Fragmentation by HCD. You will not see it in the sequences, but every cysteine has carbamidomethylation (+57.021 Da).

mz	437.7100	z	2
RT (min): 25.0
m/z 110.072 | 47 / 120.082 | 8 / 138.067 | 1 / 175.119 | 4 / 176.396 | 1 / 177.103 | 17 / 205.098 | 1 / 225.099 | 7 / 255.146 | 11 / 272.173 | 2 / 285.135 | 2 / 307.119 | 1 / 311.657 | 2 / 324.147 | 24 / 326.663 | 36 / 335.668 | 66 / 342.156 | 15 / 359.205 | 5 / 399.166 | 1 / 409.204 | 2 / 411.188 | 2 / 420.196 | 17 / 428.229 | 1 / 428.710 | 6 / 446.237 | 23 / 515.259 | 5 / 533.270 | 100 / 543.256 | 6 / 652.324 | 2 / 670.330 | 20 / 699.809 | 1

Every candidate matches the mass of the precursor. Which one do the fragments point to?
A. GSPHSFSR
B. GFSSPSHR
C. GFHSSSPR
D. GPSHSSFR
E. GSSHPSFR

Best fit: C

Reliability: good, 90%
Peak assignments: [(175.119, "y1 +R"), (272.173, "y2 +P"), (359.205, "y3 +S"), (446.237, "y4 +S"), (533.270, "y5 +S"), (670.330, "y6 +H"), (335.668, "y6(2+)"), (409.204, "y7(2+) +F"), (205.098, "b2 +GF"), (342.156, "b3 +H"), (255.146, "y2-NH3"), (428.229, "y4-H2O"), (515.259, "y5-H2O"), (652.324, "y6-H2O"), (326.663, "y6-H2O(2+)"), (324.147, "b3-H2O"), (177.103, "a2"), (428.710, "precursor-H2O(2+)"), (225.099, "HS internal"), (285.135, "FH internal"), (399.166, "HSSS internal"), (110.072, "Imm-H"), (120.082, "Imm-F")]